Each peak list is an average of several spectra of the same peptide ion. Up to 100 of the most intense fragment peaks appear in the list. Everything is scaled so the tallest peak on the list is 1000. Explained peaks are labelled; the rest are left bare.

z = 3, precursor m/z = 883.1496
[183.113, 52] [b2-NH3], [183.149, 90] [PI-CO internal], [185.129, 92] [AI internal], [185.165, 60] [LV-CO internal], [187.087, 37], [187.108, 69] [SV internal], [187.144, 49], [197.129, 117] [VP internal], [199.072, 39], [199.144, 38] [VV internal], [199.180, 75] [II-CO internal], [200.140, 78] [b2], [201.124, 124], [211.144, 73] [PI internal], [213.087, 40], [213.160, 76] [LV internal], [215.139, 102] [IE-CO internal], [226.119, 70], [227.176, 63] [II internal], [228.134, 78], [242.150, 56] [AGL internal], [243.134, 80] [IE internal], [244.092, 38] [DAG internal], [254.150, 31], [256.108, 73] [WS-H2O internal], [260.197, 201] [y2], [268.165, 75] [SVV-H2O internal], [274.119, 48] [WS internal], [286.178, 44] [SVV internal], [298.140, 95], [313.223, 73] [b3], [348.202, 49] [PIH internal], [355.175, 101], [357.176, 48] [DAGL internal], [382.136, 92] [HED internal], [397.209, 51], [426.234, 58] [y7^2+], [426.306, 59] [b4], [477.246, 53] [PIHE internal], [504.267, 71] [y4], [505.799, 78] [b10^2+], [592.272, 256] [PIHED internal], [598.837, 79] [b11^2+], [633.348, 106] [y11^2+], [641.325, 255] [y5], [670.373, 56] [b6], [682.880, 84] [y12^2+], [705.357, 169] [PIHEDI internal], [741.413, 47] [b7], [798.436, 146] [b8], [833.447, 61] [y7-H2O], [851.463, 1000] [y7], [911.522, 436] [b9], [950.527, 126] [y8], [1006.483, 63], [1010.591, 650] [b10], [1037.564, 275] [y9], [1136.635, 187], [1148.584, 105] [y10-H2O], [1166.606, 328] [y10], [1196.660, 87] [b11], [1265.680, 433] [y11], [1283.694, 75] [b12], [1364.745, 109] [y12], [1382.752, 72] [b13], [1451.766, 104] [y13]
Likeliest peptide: KAIIEDAGLVWSVVESVPIHEDIK
Estimated probability: 0.99
Theoretical neutral mass: 2646.4269 Da | Protein's organism: Escherichia coli | Order not shown by the fragments: K1-A2, E5-D6, P18-I19, E21-D22, I23-K24

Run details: Sample from Escherichia coli. Fragmentation: HCD.